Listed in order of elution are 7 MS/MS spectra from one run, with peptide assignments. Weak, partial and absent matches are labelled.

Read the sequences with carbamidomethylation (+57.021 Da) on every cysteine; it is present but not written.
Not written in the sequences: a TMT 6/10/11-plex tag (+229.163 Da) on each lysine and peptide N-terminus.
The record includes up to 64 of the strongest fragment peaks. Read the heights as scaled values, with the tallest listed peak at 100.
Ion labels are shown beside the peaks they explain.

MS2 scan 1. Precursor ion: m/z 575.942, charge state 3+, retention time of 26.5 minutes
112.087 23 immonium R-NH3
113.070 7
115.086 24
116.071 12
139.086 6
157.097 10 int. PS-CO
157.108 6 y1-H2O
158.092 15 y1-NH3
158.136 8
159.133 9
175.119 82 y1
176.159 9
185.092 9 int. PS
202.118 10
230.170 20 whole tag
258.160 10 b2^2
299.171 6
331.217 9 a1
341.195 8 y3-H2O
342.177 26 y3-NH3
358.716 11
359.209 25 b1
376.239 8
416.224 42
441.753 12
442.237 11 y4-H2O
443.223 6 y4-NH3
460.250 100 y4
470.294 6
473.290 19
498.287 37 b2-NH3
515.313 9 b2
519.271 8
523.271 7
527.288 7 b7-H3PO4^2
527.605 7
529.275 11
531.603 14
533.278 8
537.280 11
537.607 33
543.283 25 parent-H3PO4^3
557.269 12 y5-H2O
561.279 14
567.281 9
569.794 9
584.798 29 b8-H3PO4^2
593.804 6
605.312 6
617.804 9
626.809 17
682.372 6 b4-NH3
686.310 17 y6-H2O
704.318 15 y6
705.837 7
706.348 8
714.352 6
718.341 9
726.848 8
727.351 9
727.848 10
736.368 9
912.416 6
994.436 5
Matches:
1) ERPSS[+79.9663]REDTPSR (prob. 60%)
2) ERPS[+79.9663]SREDTPSR (prob. 40%)

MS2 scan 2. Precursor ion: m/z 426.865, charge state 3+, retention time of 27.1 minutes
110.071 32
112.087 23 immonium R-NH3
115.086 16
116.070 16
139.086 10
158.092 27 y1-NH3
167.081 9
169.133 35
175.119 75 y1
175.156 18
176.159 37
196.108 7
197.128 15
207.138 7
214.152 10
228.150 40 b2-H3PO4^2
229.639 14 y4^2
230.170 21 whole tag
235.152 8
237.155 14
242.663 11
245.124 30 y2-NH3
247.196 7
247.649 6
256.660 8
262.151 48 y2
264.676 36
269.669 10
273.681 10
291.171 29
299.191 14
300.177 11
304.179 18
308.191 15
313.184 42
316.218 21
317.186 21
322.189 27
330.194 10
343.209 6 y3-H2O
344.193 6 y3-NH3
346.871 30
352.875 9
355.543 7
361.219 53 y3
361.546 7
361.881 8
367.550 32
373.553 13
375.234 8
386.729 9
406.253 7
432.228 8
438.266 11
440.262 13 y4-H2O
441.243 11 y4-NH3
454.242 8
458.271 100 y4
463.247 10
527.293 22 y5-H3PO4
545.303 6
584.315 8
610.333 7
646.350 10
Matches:
1) S[+79.9663]RTS[+79.9663]PVSR (prob. 70%)
2) S[+79.9663]RT[+79.9663]SPVSR (prob. 20%)
3) SRT[+79.9663]S[+79.9663]PVSR (prob. 5%)

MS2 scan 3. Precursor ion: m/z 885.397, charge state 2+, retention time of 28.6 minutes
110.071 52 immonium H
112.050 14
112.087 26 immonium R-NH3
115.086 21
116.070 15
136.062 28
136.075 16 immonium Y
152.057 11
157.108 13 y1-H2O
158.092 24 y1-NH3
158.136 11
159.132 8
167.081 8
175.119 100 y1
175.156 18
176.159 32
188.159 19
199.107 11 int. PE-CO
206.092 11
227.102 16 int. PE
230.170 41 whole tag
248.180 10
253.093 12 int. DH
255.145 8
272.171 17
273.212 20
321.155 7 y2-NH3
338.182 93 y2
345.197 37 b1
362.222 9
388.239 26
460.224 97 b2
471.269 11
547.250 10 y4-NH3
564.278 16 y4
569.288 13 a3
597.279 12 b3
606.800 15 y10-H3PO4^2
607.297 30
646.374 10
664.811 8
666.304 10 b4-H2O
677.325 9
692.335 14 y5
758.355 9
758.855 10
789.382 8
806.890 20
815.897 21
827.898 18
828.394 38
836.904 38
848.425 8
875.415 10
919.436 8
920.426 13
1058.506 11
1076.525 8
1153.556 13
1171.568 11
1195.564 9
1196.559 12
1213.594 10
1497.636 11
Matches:
1) DDHSAS[+79.9663]RQPEYR (prob. 60%)
2) DDHS[+79.9663]ASRQPEYR (prob. 40%)

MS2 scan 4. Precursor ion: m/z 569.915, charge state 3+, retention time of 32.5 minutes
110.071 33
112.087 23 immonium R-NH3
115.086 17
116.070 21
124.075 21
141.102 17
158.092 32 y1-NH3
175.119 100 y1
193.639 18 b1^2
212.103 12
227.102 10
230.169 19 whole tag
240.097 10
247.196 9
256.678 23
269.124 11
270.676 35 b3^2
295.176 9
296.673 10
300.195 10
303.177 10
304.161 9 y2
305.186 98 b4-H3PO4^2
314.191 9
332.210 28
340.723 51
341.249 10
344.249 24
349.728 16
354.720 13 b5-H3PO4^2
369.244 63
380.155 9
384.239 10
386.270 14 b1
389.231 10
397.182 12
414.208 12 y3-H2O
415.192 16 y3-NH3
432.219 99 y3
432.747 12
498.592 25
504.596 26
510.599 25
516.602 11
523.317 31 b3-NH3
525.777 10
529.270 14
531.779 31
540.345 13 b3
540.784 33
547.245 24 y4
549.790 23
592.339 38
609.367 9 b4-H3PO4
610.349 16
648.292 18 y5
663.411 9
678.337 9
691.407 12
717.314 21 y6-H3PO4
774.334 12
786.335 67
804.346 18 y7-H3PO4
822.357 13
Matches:
1) RPGS[+79.9663]VSS[+79.9663]TDQER (prob. 85%)
2) RPGS[+79.9663]VS[+79.9663]STDQER (prob. 10%)
Mods: phosphorylation on S4 and phosphorylation on S7
Matched intensity: 42%
Order taken from the database: P2-G3, S4-S7

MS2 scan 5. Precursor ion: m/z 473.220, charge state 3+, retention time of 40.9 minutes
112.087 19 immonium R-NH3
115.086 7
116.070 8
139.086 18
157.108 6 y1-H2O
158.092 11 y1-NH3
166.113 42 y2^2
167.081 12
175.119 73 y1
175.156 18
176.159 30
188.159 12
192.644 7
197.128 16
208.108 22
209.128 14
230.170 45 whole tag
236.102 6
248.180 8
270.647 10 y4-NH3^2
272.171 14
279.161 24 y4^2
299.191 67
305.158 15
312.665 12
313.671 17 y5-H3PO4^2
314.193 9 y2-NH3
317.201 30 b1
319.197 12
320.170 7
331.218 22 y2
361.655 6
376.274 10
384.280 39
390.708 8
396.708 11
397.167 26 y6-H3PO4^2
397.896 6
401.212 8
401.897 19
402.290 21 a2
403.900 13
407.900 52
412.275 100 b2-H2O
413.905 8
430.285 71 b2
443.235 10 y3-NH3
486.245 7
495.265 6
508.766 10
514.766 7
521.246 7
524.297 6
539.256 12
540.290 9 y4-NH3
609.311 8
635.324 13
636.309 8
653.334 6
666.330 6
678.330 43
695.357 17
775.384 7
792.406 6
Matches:
1) SLPS[+79.9663]S[+79.9663]PERR (prob. 95%)
Mods: phosphorylation on S4 and phosphorylation on S5
Matched intensity: 45%
Order taken from the database: P3-S5, P6-E7

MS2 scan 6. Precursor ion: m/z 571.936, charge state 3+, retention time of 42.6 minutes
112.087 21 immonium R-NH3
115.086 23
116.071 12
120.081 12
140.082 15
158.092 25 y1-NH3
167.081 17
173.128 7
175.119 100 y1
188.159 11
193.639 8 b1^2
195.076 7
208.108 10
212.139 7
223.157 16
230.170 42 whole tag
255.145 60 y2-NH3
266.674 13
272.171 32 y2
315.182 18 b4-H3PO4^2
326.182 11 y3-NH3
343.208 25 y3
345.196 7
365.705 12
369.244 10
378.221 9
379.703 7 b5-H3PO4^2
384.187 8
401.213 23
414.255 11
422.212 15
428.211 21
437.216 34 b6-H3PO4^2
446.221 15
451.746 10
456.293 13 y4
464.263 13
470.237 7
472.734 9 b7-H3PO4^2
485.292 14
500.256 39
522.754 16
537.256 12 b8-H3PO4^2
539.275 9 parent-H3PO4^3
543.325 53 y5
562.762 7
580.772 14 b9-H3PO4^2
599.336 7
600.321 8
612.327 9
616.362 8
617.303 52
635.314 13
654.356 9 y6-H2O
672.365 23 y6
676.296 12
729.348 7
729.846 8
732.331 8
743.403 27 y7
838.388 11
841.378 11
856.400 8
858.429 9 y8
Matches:
1) RSSS[+79.9663]EDAESLAPR (prob. 55%)
2) RSS[+79.9663]SEDAESLAPR (prob. 25%)
3) RS[+79.9663]SSEDAESLAPR (prob. 15%)

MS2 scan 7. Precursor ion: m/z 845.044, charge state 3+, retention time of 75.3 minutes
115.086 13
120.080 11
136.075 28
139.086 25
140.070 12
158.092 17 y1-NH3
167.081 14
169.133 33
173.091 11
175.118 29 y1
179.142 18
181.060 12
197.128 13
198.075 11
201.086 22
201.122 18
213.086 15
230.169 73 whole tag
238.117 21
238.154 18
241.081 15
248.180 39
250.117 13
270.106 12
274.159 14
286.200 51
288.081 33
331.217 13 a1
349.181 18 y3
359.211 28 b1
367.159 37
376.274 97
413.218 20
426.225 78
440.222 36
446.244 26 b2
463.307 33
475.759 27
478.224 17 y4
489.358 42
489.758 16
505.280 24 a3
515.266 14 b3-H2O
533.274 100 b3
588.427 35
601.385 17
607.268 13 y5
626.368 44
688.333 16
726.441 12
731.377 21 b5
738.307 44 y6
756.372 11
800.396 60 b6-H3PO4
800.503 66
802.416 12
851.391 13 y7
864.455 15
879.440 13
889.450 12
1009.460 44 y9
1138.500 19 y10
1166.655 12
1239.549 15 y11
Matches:
1) ESSPTS[+79.9663]PVAETEGTIMEESSR (prob. 95%)
Mods: phosphorylation on S6
Matched intensity: 34%
Order taken from the database: P4-T5, S6-E10, G13-T14

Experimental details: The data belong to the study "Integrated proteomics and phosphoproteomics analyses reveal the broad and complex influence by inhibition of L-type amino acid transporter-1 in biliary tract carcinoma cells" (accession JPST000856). The sample was taken from Homo sapiens. Recorded for this sample: strain: KKU-100; material: biliary tract cancer cells; extract: IMAC phosphopeptide enrichment. Protein cleavage by trypsin. These spectra were measured on Q Exactive.